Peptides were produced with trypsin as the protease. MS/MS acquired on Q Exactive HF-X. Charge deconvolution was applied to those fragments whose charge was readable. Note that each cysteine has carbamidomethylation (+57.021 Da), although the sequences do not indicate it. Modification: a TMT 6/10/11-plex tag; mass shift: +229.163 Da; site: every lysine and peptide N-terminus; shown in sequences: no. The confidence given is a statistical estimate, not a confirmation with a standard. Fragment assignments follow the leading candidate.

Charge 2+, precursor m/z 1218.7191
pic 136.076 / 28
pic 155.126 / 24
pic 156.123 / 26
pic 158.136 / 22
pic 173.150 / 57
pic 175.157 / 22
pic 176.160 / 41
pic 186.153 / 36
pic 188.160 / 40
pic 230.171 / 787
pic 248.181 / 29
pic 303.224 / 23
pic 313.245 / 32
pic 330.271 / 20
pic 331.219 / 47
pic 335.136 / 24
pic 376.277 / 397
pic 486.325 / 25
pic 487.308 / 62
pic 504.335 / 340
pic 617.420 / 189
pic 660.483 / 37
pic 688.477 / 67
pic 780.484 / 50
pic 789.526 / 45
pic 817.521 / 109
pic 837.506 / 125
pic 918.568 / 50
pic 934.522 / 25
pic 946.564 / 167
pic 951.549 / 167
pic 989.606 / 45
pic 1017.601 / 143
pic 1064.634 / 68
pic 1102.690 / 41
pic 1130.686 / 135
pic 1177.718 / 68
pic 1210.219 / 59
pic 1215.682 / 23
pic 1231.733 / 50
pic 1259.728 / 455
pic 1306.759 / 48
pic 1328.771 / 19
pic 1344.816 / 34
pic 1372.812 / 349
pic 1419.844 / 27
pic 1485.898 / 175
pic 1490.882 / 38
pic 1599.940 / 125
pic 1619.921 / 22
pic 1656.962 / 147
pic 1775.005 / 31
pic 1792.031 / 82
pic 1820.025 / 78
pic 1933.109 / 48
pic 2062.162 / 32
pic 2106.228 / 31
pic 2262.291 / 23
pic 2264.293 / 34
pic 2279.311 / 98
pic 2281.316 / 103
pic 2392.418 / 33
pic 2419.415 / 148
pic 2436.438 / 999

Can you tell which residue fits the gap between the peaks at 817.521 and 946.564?
Difference 129.043, in line with glutamate (E) (residue mass 129.043).

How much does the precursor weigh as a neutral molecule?
Applying (m/z − 1.00728) × 2 yields 2435.424 Da.

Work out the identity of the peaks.
- 376.277: y1
- 504.335: y2
- 617.420: y3
- 780.484: y4
- 837.506: y5
- 951.549: y6
- 1064.634: y7
- 1177.718: y8
- 1306.759: y9
- 1419.844: y10
- 1490.882: y11
- 1619.921: y12
- 2106.228: y14
- 331.219: b1
- 688.477: b2
- 817.521: b3
- 946.564: b4
- 1017.601: b5
- 1130.686: b6
- 1259.728: b7
- 1372.812: b8
- 1485.898: b9
- 1599.940: b10
- 1656.962: b11
- 1820.025: b12
- 1933.109: b13
- 486.325: y2-H2O
- 487.308: y2-NH3
- 934.522: y6-NH3
- 303.224: a1
- 660.483: a2
- 789.526: a3
- 918.568: a4
- 989.606: a5
- 1102.690: a6
- 1231.733: a7
- 1344.816: a8
- 1792.031: a12
- 1210.219: parent-NH3++
- 2436.438: parent
- 335.136: internal-NGY
- 136.076: imm. Y
- 230.171: cleaved tag

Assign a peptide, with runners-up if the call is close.
  TKEEALELINGYIQK - very strong

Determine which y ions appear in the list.
y1, y2, y3, y4, y5, y6, y7, y8, y9, y10, y11, y12 and y14.

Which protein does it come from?
Peptidyl-prolyl cis-trans isomerase NIMA-interacting 1 (PIN1, Q13526), residues 81 to 95.

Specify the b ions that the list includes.
b1, b2, b3, b4, b5, b6, b7, b8, b9, b10, b11, b12 and b13.

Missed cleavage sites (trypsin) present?
It contains 1, located after K2.